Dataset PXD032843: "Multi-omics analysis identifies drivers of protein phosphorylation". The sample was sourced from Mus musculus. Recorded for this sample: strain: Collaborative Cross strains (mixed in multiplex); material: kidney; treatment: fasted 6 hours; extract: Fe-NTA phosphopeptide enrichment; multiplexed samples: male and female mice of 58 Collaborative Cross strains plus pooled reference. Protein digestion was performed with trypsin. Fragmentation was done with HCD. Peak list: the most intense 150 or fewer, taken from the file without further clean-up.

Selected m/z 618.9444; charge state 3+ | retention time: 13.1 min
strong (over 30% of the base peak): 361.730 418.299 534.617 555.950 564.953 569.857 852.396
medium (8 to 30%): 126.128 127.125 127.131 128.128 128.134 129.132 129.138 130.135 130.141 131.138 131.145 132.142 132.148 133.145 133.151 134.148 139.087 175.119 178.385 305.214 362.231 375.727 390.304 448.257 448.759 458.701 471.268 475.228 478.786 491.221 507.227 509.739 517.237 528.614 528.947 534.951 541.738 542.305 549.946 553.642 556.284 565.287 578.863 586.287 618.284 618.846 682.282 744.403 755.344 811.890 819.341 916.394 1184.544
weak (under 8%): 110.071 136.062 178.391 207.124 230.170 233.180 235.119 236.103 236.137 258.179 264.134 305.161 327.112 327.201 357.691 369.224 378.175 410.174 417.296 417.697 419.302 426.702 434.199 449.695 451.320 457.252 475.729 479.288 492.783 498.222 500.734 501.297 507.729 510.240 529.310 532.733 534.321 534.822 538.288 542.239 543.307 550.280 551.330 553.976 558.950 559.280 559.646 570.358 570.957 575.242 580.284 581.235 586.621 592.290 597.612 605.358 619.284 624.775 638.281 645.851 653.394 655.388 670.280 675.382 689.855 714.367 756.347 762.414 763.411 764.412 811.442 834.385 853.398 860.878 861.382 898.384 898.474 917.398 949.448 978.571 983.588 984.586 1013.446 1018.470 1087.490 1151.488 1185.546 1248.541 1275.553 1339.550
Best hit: [+304.2071]-IPC[+57.0215]S[+79.9663]PPHTM[+15.9949]GSDR
Match confidence: high, 99%
PTMs: a TMTpro tag on the N-terminus, carbamidomethylation on C3, phosphorylation on S4 and oxidation on M9
Elemental formula: C67[13C]7H121N20[15N]2O27PS2
Mass error: -0.7 ppm
Cleavages seen: 9 of 12
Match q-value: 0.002
Species: Mus musculus
Neutral mass: 1853.811 Da
Order not shown by the fragments: P2-C3, G10-D12
Annotation:
| m/z | ion |
|---|---|
| 418.299 | b1 |
| 852.396 | y8-CH4SO |
| 475.228 | y9-CH4SO 2+ |
| 507.227 | y9 2+ |
| 744.403 | b4-H3PO4 |
| 916.394 | y8 |
| 618.284 | y6-CH4SO |
| 175.119 | y1 |
| 541.738 | y10-H3PO4 2+ |
| 586.287 | precursor-H3PO4 3+ |
| 755.344 | y7-CH4SO |
| 682.282 | y6 |
| 129.138 | reporter |
| 131.138 | reporter |
| 129.132 | reporter |
| 390.304 | a1 |
| 133.151 | reporter |
| 132.148 | reporter |
| 130.135 | reporter |
| 127.125 | reporter |
| 819.341 | y7 |
| 134.148 | reporter |
| 128.134 | reporter |
| 128.128 | reporter |
| 131.145 | reporter |
| 130.141 | reporter |
| 517.237 | y5-CH4SO |
| 133.145 | reporter |
| 132.142 | reporter |
| 127.131 | reporter |
| 305.214 | tag ion |
| 458.701 | y8 2+ |
| 126.128 | reporter |
| 949.448 | y9-CH4SO |
| 434.199 | y4 |
| 670.280 | y12-H3PO4 2+ |
| 586.621 | precursor-H3PO4 3+ M+1 |
| 581.235 | y5 |
| 419.302 | b1 M+1 |
| 378.175 | y7-CH4SO 2+ |
| 1013.446 | y9 |
| 410.174 | y7 2+ |
| 853.398 | y8-CH4SO M+1 |
| 426.702 | y8-CH4SO 2+ |
| 475.729 | y9-CH4SO 2+ M+1 |
| 542.239 | y10-H3PO4 2+ M+1 |
| 917.398 | y8 M+1 |
| 1339.550 | y12-H3PO4 |
| 1018.470 | b6-H2O |
| 597.612 | precursor-CH4SO 3+ |
| 538.288 | b7-H3PO4 2+ |
| 675.382 | b3 |
| 507.729 | y9 2+ M+1 |
| 756.347 | y7-CH4SO M+1 |
| 898.384 | y8-H2O |
| 498.222 | y9-H2O 2+ |
| 110.071 | immonium H |
| 449.695 | y8-H2O 2+ |
| 619.284 | y6-CH4SO M+1 |